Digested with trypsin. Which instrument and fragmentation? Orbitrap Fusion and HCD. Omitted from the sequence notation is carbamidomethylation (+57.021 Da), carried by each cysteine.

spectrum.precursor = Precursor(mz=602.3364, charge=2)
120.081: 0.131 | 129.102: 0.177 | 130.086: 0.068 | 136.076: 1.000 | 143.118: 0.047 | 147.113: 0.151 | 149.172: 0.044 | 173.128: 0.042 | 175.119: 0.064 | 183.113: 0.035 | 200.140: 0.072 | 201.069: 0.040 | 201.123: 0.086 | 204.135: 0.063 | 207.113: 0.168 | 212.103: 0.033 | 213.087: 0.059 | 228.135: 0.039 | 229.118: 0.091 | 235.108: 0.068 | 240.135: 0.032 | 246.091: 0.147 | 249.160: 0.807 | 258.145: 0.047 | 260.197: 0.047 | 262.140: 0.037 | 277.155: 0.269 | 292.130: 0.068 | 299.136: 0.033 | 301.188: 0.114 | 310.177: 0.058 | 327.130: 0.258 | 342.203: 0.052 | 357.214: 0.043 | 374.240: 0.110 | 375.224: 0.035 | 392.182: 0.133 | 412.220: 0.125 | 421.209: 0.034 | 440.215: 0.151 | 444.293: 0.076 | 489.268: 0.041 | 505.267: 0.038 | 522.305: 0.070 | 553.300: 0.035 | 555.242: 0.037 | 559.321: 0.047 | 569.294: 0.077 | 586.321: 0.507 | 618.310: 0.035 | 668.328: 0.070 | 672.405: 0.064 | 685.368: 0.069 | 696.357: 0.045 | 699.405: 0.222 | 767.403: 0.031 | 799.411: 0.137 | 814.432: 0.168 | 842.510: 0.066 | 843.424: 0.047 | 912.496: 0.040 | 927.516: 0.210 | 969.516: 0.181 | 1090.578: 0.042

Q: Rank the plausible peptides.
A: LYLDLPDNIK - confident, 99%

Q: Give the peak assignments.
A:
* 129.102 = y1-H2O
* 130.086 = y1-NH3
* 136.076 = immonium Y
* 147.113 = y1
* 200.140 = int(NI-CO)
* 201.123 = int(LD-CO)
* 213.087 = int(PD)
* 228.135 = int(NI)
* 229.118 = int(LD)
* 249.160 = a2
* 260.197 = y2
* 277.155 = b2
* 327.130 = int(PDN)
* 342.203 = int(LDL)
* 357.214 = y3-NH3
* 374.240 = y3
* 392.182 = int(YLD)
* 440.215 = int(LPDN)
* 489.268 = y4
* 505.267 = b4
* 569.294 = y5-NH3
* 586.321 = y5
* 699.405 = y6
* 814.432 = y7
* 927.516 = y8
* 1090.578 = y9

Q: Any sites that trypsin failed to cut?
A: No.

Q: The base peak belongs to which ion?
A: m/z 136.076 represents immonium Y, namely the immonium ion of tyrosine.

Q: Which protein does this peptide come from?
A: Uncharacterized protein (HMPREF0397_1798, D5RF13), residues 106 to 115.